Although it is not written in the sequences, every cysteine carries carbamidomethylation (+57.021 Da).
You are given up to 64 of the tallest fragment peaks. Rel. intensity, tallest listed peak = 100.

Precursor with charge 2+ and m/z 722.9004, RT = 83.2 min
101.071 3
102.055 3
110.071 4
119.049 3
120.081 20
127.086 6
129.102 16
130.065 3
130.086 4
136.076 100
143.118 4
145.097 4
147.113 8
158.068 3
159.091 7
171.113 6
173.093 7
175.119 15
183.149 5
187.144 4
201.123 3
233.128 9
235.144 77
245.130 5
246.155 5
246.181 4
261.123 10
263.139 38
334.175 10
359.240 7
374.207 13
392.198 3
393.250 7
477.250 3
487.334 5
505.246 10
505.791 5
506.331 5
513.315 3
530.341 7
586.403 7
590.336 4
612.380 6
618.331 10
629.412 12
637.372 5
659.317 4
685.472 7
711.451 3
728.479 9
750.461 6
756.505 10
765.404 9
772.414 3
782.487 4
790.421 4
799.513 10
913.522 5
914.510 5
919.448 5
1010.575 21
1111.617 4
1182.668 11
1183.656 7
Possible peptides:
1. YVATPYLMLFVK, 99%
Modifications: none; Elemental formula: C72H109N13O16S; Theoretical neutral mass: 1443.7836 Da; Precursor error: +1.8 ppm; Bond coverage: 10 of 11; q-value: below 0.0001; Species: Dreissena polymorpha; Observed mass: 1443.786 Da; Order not fixed by the main ion series: Y1-V2
Marked peaks: 120.08 = imm(F), 129.10 = y1-H2O, 130.09 = y1-NH3, 136.08 = imm(Y), 143.12 = internal VA-CO, 145.10 = internal AT-CO, 147.11 = y1, 171.11 = internal VA, 173.09 = internal AT, 233.13 = internal PY-CO, 235.14 = a2, 245.13 = b2-H2O, 246.18 = y2, 261.12 = internal PY, 263.14 = b2, 334.18 = b3, 374.21 = internal PYL, 392.20 = internal MLF, 393.25 = y3, 505.25 = internal PYLM, 505.79 = y8++, 506.33 = y4, 618.33 = internal PYLML, 637.37 = y5, 750.46 = y6, 765.40 = internal PYLMLF, 913.52 = y7, 1010.58 = y8, 1111.62 = y9, 1182.67 = y10

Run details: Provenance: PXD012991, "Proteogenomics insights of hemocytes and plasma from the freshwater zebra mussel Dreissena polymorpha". Derived from Dreissena polymorpha. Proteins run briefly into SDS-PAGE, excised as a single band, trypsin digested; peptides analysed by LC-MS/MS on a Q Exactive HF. Protease for the digest: trypsin.